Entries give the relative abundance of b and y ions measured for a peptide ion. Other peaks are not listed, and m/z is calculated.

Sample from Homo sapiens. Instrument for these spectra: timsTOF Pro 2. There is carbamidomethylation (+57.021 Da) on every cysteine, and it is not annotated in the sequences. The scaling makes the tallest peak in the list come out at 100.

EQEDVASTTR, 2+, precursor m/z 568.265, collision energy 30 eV
258.108 15 b2
276.167 11 y2
377.214 19 y3
387.151 19 b3
464.246 46 y4
502.178 21 b4
535.283 100 y5
601.246 22 b5
634.352 43 y6
672.284 10 b6
749.379 27 y7
878.421 26 y8

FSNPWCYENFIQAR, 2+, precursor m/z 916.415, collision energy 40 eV
349.151 62 b3
374.215 40 y3
446.203 79 b4
487.299 99 y4
632.283 35 b5
634.367 49 y5
748.410 36 y6
792.313 15 b6
877.453 28 y7
955.377 15 b7
1040.516 100 y8
1200.547 38 y9

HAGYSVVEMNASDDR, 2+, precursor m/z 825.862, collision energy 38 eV
266.125 77 b3
290.146 77 y2
429.188 100 b4
516.220 62 b5
563.242 15 y5
615.289 31 b6
677.285 17 y6
714.357 42 b7
808.325 66 y7
843.400 72 b8
937.368 35 y8
1036.436 17 y9
1442.622 34 y13

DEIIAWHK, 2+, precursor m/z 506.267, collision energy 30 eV
245.077 60 b2
284.172 34 y2
358.161 23 b3
470.251 24 y3
471.245 38 b4
541.288 59 y4
542.282 15 b5
654.372 100 y5
728.361 15 b6
767.456 24 y6

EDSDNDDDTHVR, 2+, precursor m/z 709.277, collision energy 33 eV
332.109 77 b3
411.246 60 y3
512.294 85 y4
627.321 77 y5
742.348 21 y6
857.375 100 y7
971.418 21 y8
1173.477 100 y10

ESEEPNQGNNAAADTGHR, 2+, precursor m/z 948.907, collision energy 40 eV
470.247 69 y4
475.167 83 b4
572.220 31 b5
585.274 16 y5
656.311 100 y6
727.348 90 y7
798.385 34 y8
1026.471 36 y10

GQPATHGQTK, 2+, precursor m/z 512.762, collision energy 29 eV
248.160 89 y2
433.241 67 y4
570.299 100 y5
592.284 52 b6
649.305 35 b7
671.347 13 y6
742.384 29 y7
777.364 35 b8
839.437 89 y8

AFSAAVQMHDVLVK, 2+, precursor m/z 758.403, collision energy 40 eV
219.113 100 b2
246.181 32 y2
306.145 56 b3
359.265 79 y3
377.182 55 b4
448.219 89 b5
458.334 77 y4
547.287 55 b6
573.361 49 y5
675.346 40 b7
710.420 81 y6
806.387 49 b8
841.460 93 y7
969.519 89 y8
1058.472 30 b10
1068.587 14 y9
1139.624 33 y10
1157.541 15 b11
1210.661 14 y11
1270.625 32 b12
1297.693 53 y12

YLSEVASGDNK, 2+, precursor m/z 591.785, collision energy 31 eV
261.156 13 y2
277.155 41 b2
364.187 15 b3
376.183 6 y3
433.204 25 y4
493.229 7 b4
520.236 35 y5
591.273 44 y6
592.298 14 b5
690.342 36 y7
819.384 11 y8
906.416 100 y9
922.415 11 b9
1019.500 7 y10

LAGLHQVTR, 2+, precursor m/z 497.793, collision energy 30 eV
242.150 56 b3
276.167 14 y2
375.235 17 y3
492.293 13 b5
503.294 96 y4
620.352 24 b6
640.353 100 y5
719.420 8 b7
753.437 34 y6
810.458 74 y7
820.468 17 b8
881.495 16 y8